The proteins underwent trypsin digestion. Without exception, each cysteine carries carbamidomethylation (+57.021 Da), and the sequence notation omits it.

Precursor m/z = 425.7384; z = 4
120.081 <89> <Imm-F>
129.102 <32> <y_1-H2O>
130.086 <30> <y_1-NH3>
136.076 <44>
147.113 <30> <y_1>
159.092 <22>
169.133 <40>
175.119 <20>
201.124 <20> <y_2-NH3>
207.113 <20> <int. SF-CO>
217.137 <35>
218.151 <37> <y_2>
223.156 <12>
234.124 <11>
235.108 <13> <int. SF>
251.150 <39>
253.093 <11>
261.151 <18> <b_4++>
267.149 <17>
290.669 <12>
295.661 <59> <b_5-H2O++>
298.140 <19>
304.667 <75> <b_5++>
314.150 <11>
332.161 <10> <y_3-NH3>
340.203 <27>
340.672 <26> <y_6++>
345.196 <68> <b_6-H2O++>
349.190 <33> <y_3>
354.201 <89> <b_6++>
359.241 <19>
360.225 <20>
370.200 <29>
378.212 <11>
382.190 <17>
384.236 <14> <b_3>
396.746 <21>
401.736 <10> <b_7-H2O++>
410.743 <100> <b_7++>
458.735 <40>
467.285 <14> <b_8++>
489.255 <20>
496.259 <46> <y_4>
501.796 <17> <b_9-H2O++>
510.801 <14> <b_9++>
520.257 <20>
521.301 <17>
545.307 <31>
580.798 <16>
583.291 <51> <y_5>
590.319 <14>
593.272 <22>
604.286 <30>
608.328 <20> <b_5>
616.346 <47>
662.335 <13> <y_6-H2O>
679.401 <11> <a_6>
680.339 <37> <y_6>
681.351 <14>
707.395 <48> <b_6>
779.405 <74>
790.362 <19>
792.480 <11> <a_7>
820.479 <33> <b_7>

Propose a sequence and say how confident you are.
RINHSVLLSPSFMAK (confidence 99%)
Probable co-eluting peptide: LMLHYAGELAR [z=3] - 175.119 y_1, 359.241 y_3, 545.307 y_5, 616.346 y_6, 779.405 y_7